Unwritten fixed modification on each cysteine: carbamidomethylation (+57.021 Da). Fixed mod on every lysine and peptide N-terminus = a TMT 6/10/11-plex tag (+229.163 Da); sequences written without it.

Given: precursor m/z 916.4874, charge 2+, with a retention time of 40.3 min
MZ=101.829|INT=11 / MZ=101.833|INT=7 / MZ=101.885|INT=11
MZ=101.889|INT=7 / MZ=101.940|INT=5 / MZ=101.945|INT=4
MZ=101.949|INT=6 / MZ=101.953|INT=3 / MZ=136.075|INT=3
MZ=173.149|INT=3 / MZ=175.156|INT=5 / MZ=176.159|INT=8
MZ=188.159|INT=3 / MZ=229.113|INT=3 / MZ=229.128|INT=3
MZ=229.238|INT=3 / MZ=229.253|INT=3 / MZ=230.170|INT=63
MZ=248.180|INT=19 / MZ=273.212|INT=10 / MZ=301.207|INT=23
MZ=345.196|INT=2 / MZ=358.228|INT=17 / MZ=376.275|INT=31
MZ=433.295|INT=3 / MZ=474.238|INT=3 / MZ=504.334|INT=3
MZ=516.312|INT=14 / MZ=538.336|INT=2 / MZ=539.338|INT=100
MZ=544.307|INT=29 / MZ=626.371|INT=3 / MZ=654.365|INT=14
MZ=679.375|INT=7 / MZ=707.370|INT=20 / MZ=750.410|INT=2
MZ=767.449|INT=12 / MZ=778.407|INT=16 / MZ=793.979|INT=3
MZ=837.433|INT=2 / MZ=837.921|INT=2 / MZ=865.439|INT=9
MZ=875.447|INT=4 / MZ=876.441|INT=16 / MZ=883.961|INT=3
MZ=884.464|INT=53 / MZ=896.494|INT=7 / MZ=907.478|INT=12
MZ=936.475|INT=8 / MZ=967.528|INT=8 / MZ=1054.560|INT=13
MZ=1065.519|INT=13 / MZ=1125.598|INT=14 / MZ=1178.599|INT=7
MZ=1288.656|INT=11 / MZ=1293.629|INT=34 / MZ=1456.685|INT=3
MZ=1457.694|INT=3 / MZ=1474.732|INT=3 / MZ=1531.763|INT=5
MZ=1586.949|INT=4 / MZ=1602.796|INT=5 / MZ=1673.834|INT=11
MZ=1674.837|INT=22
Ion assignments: 376.275 (y1 +K), 539.338 (y2 +Y), 654.365 (y3 +D), 767.449 (y4 +I), 896.494 (y5 +E), 967.528 (y6 +A), 1054.560 (y7 +S), 1125.598 (y8 +A), 1288.656 (y9 +Y), 1474.732 (y10 +W), 1531.763 (y11 +G), 301.207 (b1 +A), 358.228 (b2 +G), 544.307 (b3 +W), 707.370 (b4 +Y), 778.407 (b5 +A), 865.439 (b6 +S), 936.475 (b7 +A), 1065.519 (b8 +E), 1178.599 (b9 +I), 1293.629 (b10 +D), 1456.685 (b11 +Y), 273.212 (a1), 516.312 (a3), 679.375 (a4), 750.410 (a5), 907.478 (parent-H2O^2), 136.075 (imm Y), 230.170 (intact tag), 1457.694 (b11 isotope)
Sequence: AGWYASAEIDYK (99%)
Mods: only the fixed ones; Mass error: +2.4 ppm; Bond coverage: 11 of 11; Protein: Outer membrane homotrimeric porin (DQK91_00960, A0A6P1ZL49); Residues: 316-327; Organism: Oceanidesulfovibrio marinus; Neutral mass: 1830.960 Da; Order not fixed by the main ion series: none

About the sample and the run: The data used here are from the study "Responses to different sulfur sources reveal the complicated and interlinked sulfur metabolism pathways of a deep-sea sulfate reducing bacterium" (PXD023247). The sample originates from Oceanidesulfovibrio marinus. Experimental condition: run type: fraction series; strain: CS1; material: cells. Enzyme: trypsin. Acquisition: HCD on Q Exactive Plus.